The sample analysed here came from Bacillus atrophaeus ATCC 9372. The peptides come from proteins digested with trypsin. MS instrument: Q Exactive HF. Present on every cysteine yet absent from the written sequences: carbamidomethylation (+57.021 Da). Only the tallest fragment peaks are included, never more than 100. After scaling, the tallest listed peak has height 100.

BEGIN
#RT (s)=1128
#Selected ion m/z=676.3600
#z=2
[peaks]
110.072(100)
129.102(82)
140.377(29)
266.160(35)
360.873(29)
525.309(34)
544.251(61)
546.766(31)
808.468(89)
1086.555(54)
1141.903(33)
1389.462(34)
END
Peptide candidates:
1) HKYDPSVHQLK (prob. 90%)
Molecular formula: C61H94N18O17 | Precursor mass error: +0.7 ppm | Explained intensity: 80% | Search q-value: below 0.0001 | Protein: Oligopeptide ABC transporter ATP-binding protein (BATR1942_03370, A0ABN3Z9S8) | Protein positions: 268-278 | Protein's organism: Bacillus atrophaeus | Observed mass: 1350.705 Da
Peak assignments: y4 525.31, y7 808.47, y9 1086.56, b2 266.16, b4 544.25, b9(2+) 546.77, y1-H2O 129.10, imm H 110.07